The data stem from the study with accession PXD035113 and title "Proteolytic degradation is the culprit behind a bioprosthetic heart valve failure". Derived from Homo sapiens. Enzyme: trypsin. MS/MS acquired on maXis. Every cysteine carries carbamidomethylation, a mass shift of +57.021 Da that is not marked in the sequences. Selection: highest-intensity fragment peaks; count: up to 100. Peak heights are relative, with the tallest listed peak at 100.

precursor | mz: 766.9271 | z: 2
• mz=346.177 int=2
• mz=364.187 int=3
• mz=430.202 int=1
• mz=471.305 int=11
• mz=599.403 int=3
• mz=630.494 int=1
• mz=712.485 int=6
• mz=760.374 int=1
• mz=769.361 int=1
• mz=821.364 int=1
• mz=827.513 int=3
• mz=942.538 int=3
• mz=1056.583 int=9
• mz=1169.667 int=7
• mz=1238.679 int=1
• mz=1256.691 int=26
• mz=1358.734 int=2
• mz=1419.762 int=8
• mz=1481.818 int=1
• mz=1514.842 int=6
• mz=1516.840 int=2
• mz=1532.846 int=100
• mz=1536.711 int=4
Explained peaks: -
Call: not identified
Neutral mass: 1531.840 Da